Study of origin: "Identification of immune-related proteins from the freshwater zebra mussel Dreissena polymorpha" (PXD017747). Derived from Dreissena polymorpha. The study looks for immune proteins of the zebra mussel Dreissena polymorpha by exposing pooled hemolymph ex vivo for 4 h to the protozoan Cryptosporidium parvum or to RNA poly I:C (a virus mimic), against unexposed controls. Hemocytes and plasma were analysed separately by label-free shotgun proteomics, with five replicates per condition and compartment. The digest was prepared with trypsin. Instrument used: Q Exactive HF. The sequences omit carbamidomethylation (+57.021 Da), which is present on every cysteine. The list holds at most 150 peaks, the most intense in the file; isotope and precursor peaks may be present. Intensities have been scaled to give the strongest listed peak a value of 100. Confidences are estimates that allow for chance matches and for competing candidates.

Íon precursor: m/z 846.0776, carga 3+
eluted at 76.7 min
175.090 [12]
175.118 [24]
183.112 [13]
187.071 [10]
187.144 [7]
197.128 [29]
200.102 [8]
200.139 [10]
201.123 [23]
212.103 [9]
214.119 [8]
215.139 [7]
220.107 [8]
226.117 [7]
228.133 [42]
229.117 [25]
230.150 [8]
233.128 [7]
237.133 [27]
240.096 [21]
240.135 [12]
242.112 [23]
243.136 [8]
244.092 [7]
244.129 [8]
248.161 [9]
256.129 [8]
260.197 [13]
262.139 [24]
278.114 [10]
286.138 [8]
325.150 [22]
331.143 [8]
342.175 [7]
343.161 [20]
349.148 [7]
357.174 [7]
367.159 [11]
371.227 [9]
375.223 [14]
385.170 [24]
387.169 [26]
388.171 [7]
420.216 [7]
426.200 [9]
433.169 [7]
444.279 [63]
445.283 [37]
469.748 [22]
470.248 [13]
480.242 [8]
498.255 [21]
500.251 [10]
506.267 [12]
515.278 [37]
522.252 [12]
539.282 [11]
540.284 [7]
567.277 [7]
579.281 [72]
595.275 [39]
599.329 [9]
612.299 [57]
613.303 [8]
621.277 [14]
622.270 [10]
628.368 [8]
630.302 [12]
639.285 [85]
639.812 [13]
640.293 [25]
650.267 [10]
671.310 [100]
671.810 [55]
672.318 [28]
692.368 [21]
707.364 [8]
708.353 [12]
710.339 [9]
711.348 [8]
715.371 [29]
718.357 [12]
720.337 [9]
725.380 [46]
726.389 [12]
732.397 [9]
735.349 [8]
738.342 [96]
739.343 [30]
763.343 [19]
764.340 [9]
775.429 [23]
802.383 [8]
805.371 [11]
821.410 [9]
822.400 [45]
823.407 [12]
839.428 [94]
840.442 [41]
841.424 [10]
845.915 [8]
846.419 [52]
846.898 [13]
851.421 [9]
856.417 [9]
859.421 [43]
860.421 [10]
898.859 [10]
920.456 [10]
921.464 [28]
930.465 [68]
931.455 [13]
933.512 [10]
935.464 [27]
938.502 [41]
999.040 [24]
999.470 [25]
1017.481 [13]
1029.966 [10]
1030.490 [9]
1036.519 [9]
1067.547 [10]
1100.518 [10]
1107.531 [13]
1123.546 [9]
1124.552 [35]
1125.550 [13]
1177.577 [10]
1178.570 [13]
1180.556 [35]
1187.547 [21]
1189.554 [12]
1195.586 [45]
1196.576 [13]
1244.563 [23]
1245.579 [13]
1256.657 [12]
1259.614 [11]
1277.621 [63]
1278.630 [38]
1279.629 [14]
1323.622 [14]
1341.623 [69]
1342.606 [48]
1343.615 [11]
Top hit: PGTELNLNVEGAPGSTCFIGM[Oxidation]LDK (98%)
PTMs: oxidation on M21
Chemical formula: C108H174N28O38S2
Error: +4.9 ppm
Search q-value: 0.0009
Observed mass: 2535.211 Da
Order not fixed by the main ion series: P1-T3, D23-K24
Assignments: y12^2 at 671.31; b8 at 839.43; y5 at 579.28; y12 at 1341.62; y12-64 at 1277.62; b6 at 612.30; y12^2 13C at 671.81; b7 at 725.38; b12 at 1195.59; b8-17 at 822.40; a3 at 228.13; b9 at 938.50; b6-17 at 595.28; y12-64 13C at 1278.63; b11 at 1124.55; b9-17 at 921.46; y8-64 at 935.46; int. VE at 229.12; y8 at 999.47; y2 at 262.14; b4 at 385.17; int. VE-28 at 201.12; int. PGS at 242.11; y11 at 1244.56; int. NVE-18 at 325.15; b5 at 498.26; y6 at 692.37; y10 at 1187.55; int. NVE at 343.16; y3 at 375.22; y12-18 at 1323.62; y12-64 13C2 at 1279.63; b12-17 at 1178.57; b11-17 at 1107.53; b11 13C at 1125.55; b8-17 13C at 823.41; b7 13C at 726.39; b7-17 at 708.35; y4 at 522.25; b4-18 at 367.16; b10 at 1067.55; b12-18 at 1177.58; int. EG at 187.07; y9 at 1100.52; y10-64 at 1123.55; y9-64 at 1036.52; b8-18 at 821.41; y14^2 at 735.35; b7-18 at 707.36; b3 at 256.13; b6 13C at 613.30; int. NV at 214.12; y6-64 at 628.37; int. EL at 243.14; y2-18 at 244.13; b5-18 at 480.24; int. VEG at 286.14; int. GAP at 226.12; a4 at 357.17; y7^2 at 420.22; int. NLN at 342.18; int. EL-28 at 215.14